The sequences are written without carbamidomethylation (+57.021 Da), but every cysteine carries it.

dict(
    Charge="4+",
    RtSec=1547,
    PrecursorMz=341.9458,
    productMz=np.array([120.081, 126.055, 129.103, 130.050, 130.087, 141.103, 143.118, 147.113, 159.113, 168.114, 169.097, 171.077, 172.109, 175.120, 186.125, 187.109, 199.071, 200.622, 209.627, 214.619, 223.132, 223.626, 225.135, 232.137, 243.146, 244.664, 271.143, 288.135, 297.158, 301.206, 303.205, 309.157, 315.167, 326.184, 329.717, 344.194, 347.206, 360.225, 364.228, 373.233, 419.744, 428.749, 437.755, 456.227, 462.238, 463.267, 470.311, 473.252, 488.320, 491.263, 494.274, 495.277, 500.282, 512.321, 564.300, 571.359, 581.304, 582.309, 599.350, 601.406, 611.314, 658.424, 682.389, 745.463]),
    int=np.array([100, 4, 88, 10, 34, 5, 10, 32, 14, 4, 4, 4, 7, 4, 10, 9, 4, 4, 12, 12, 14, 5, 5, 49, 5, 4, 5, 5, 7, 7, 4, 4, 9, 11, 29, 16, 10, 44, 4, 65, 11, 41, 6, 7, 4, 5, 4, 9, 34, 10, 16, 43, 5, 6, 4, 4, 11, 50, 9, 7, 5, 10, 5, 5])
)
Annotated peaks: 147.113 (y1) | 303.205 (y3) | 360.225 (y4) | 488.320 (y5) | 244.664 (y5^2+) | 601.406 (y6) | 301.206 (y6^2+) | 658.424 (y7) | 329.717 (y7^2+) | 745.463 (y8) | 373.233 (y8^2+) | 437.755 (y9^2+) | 186.125 (b2) | 243.146 (b3) | 344.194 (b4) | 491.263 (b5) | 129.103 (y1-H2O) | 130.087 (y1-NH3) | 364.228 (y8-H2O^2+) | 428.749 (y9-H2O^2+) | 168.114 (b2-H2O) | 169.097 (b2-NH3) | 225.135 (b3-H2O) | 326.184 (b4-H2O) | 473.252 (b5-H2O) | 463.267 (a5) | 120.081 (immonium F)
Top hit: GKGTFESGLKGGVK [0.99]
Modified residues: none
Calculated mass: 1363.7460 Da
Mass error: +5.9 ppm
Matched intensity: 60%
Bond coverage: 11 of 13
Source protein: Succinate--CoA ligase [ADP-forming] subunit beta, mitochondrial (SUCLA2, Q9P2R7)
Species: Homo sapiens
Precursor neutral mass: 1363.754 Da
Residues whose order the peaks leave open: G1-K2, G12-V13

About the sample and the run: Sample origin: Homo sapiens. Proteins were digested with trypsin. These are HCD spectra.